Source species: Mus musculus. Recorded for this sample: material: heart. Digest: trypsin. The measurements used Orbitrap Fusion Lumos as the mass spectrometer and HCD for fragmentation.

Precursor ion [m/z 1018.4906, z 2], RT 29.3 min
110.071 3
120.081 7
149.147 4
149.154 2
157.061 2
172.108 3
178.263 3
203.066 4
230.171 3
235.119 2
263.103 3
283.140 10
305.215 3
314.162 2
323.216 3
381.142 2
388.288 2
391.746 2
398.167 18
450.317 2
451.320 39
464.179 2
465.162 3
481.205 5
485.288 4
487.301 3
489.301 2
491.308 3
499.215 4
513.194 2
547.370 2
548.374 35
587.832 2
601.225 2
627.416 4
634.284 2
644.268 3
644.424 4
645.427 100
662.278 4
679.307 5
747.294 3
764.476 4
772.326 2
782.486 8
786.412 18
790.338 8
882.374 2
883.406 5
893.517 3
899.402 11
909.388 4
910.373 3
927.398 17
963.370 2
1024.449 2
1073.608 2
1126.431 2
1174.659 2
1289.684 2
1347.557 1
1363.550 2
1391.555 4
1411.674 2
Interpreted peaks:
110.07 immonium H
120.08 immonium F
203.07 b2
235.12 int(HP)
263.10 int(DF)
283.14 int(PGQ)
305.22 tag ion
398.17 int(DPGQ)
451.32 y1
465.16 b4
499.22 int(PGQDT)
548.37 y2
587.83 y7 2+
601.23 b6-H2O
627.42 y3-H2O
645.43 y3
662.28 int(PGQDTY)
747.29 b7
764.48 y4-H2O
782.49 y4
786.41 y11 2+
893.52 y5-NH3
963.37 b9
1073.61 y6
1126.43 b10
1174.66 y7
1289.68 y8
1363.55 a12
1391.56 b12
Proposed peptides:
* SDFDPGQDTYQHPPK(tmtpro) (0.99)
Modified residues: a TMTpro tag on K15 | Mass error: +2.9 ppm | Share of listed intensity explained: 70% | Bond coverage: 10 of 14 | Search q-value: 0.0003 | Taxon: Mus musculus | Measured neutral mass: 2034.967 Da